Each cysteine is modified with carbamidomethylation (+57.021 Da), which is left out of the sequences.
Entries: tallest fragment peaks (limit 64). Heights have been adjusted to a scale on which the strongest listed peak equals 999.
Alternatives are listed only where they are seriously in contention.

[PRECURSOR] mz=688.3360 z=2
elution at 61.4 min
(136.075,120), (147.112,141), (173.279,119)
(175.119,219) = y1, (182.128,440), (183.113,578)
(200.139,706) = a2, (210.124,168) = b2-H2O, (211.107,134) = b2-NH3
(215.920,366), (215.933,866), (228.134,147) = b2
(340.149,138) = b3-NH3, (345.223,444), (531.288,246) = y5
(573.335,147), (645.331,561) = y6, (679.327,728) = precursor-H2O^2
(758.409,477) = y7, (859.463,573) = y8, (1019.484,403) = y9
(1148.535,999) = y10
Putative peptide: QVECTINGLGER
Assignment confidence: secure, 99%
Mods: only the fixed ones
Chemical formula: C55H94N18O21S
Calculated mass: 1374.6562 Da
Mass error: +0.9 ppm
Explained intensity: 63%
Protein match: 2-isopropylmalate synthase (leuA, B9L7G8)
Measured neutral mass: 1374.657 Da
Stretches of unproven order: Q1-V2, G8-E11

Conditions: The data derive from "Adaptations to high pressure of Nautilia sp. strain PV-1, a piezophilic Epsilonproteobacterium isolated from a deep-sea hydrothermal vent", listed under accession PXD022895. Sample from Nautilia sp. PV-1. The sample: strain: PV-1; material: cells; genome: NZ_CP026530. The peptides come from proteins digested with trypsin. Instrument of acquisition: Q Exactive HF.